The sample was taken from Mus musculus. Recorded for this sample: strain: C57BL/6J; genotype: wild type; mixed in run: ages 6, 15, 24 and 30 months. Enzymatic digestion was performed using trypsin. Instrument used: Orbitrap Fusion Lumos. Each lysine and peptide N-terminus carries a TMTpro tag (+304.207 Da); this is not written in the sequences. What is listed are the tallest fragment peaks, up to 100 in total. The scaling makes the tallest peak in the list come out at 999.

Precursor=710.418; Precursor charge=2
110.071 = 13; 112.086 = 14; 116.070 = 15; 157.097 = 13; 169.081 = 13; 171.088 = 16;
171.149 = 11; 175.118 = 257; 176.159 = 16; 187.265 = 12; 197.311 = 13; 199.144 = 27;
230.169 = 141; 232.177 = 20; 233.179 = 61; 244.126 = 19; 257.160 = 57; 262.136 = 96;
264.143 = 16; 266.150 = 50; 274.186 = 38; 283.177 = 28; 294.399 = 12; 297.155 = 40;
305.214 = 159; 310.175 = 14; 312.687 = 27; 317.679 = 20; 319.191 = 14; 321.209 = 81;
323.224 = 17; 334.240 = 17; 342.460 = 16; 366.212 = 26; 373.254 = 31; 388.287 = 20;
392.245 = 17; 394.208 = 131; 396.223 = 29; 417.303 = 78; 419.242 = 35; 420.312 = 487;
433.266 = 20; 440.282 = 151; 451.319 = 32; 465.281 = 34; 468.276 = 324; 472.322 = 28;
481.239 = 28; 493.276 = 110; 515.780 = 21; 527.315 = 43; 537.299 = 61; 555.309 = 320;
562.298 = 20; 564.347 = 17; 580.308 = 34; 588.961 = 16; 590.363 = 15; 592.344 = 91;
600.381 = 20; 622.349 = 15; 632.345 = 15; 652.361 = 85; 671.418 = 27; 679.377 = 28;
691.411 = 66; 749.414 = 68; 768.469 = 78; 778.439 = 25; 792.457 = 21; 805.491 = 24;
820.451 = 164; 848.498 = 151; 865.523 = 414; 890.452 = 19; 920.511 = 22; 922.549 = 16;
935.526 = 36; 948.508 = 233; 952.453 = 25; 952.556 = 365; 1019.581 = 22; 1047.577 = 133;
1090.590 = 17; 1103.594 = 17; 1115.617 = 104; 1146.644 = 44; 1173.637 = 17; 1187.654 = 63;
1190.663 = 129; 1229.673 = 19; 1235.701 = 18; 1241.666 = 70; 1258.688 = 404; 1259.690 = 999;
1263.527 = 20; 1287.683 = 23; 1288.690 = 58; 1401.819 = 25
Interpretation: YSPPAQVVVR
Conf.: secure, 99%
Lower-ranked matches: none in contention
Modified residues: only the fixed ones
Formula: C59[13C]7H107N15[15N]2O17
Calculated monoisotopic mass: 1418.8206 Da
Bonds covered: 9 of 9
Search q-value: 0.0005
Species: Mus musculus
Neutral mass: 1418.821 Da
Termini: one end was not made by the enzyme
Residues whose order the peaks leave open: none
Peak labels:
* 112.086 = immonium R-17
* 171.149 = VV-28 internal
* 175.118 = y1
* 199.144 = VV internal
* 257.160 = y2-17
* 266.150 = PPA internal
* 274.186 = y2
* 297.155 = PAQ internal
* 305.214 = tag ion
* 373.254 = y3
* 394.208 = PPAQ internal
* 396.223 = PAQV internal
* 433.266 = y8^2
* 440.282 = a1
* 468.276 = b1
* 472.322 = y4
* 493.276 = PPAQV internal
* 527.315 = a2
* 537.299 = b2-18
* 555.309 = b2
* 592.344 = PPAQVV internal
* 600.381 = y5
* 652.361 = b3
* 671.418 = y6
* 749.414 = b4
* 768.469 = y7
* 792.457 = a5
* 820.451 = b5
* 848.498 = y8-17
* 865.523 = y8
* 920.511 = a6
* 935.526 = y9-17
* 948.508 = b6
* 952.556 = y9
* 1019.581 = a7
* 1047.577 = b7
* 1146.644 = b8